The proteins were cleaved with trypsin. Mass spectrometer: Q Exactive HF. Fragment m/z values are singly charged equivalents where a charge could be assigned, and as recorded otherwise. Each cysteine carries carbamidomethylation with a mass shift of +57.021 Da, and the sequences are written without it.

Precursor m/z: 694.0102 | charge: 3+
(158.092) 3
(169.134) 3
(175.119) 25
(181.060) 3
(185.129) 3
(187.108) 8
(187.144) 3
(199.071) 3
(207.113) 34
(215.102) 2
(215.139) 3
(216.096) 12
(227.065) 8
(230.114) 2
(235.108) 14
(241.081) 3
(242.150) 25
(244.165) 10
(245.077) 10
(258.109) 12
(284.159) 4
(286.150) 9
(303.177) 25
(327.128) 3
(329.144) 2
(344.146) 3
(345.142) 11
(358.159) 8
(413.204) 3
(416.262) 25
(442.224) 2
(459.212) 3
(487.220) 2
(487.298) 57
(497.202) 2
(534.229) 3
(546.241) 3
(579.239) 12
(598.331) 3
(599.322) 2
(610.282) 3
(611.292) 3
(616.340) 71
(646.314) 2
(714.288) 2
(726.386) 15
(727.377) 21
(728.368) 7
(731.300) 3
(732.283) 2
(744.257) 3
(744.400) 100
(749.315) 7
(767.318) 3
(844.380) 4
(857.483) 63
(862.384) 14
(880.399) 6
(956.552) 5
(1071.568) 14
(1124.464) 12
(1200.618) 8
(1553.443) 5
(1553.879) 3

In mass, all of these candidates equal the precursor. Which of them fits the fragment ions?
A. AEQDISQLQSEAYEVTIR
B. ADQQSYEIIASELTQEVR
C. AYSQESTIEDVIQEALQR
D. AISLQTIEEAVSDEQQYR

The answer is C. In terms of matched b and y ions, the counts are 2 for A, 1 for B, 15 for C and 2 for D.

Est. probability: 0.99
Marked peaks: 744.400 = y6 | 616.340 = y5 | 857.483 = y7 | 487.298 = y4 | 207.113 = a2 | 303.177 = y2 | 416.262 = y3 | 242.150 = int. IQ | 175.119 = y1 | 727.377 = y6-NH3 | 726.386 = y6-H2O | 862.384 = b8-H2O | 235.108 = b2 | 1071.568 = y9 | 258.109 = int. QE | 1124.464 = b10 | 216.096 = int. SQ | 579.239 = b5 | 345.142 = int. SQE | 245.077 = int. ED | 286.150 = y2-NH3 | 187.108 = int. DV-CO | 1200.618 = y10 | 227.065 = int. ED-H2O | 358.159 = int. IED | 749.315 = b7-H2O | 880.399 = b8 | 956.552 = y8 | 158.092 = y1-NH3 | 344.146 = int. EDV | 598.331 = y5-H2O | 459.212 = int. TIED | 327.128 = int. SQE-H2O | 215.139 = int. TI | 767.318 = b7 | 185.129 = int. AL | 187.144 = int. TI-CO | 329.144 = int. QEA | 230.114 = int. QE-CO | 215.102 = int. DV